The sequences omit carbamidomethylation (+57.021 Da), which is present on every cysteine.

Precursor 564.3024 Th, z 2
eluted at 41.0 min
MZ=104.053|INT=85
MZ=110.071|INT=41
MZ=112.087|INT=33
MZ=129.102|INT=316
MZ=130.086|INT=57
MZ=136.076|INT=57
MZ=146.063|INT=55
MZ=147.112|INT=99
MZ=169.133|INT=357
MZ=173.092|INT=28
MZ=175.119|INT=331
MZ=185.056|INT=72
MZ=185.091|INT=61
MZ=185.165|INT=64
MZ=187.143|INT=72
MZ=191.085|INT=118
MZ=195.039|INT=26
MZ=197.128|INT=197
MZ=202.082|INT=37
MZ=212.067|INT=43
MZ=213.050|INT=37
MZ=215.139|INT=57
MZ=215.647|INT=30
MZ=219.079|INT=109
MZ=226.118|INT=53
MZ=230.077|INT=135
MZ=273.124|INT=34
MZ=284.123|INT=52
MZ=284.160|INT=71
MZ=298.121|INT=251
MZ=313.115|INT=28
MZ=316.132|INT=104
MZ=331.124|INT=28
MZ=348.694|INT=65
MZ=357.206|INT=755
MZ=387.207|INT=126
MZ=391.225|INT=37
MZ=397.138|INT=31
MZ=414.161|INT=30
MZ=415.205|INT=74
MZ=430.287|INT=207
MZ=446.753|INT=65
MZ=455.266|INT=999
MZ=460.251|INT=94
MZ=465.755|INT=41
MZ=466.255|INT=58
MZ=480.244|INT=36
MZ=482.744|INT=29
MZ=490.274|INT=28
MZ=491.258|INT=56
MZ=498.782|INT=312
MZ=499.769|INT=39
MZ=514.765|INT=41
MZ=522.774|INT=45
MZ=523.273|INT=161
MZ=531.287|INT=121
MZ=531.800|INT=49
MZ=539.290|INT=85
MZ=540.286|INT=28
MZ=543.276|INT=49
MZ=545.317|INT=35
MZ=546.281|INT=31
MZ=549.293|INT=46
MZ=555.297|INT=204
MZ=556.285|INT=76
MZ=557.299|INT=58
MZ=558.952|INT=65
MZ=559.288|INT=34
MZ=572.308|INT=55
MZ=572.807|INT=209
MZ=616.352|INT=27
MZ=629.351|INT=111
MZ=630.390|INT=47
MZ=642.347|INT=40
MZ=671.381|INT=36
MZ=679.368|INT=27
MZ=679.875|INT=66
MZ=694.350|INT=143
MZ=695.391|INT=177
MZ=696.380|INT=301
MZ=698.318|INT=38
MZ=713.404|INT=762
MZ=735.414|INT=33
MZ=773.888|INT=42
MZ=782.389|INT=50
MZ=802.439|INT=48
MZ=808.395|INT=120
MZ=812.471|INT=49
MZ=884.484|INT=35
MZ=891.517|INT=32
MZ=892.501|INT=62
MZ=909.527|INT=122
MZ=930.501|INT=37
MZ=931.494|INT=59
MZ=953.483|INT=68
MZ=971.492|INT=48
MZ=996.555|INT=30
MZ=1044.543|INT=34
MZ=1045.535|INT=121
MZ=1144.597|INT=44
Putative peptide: MSPVPADVRR
Confidence in the match: 99%
Lower-ranked matches: -
Modifications: none
Chemical formula: C47H82N16O14S
Precursor mass error: -1.3 ppm
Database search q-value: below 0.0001
Observed mass: 1126.590 Da
Residues whose order the peaks leave open: V8-R9
Fragment annotation: y1 (175.119), y3 (430.287), y4 (545.317), y5 (616.352), y6 (713.404), y6^2+ (357.206), y7 (812.471), y8 (909.527), y8^2+ (455.266), y9 (996.555), y9^2+ (498.782), b2 (219.079), b3 (316.132), b4 (415.205), b7 (698.318), b9 (953.483), y6-H2O (695.391), y6-NH3 (696.380), y6-NH3^2+ (348.694), y8-H2O (891.517), y8-NH3 (892.501), y8-NH3^2+ (446.753), y9-NH3^2+ (490.274), b3-H2O (298.121), a2 (191.085), a4 (387.207), prec-H2O^2+ (555.297), int. PV-CO (169.133), int. SP (185.091), int. PV (197.128), int. PAD (284.123), int. SPV (284.160), int. PVPAD (480.244), int. PADVR (539.290), M immonium (104.053), R-NH3 immonium (112.087)
Probably co-isolated: DNTTIVNGAGDKQNIK (3+), giving y1 (147.112), b2 (230.077), b3 (331.124), y5 (630.390), y7 (802.439), y9 (930.501), y10 (1044.543)

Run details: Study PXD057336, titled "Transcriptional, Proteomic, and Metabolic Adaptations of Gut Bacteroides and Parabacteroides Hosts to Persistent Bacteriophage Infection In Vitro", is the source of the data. The protease used was trypsin. Instrument and fragmentation method: Orbitrap Exploris 480, HCD.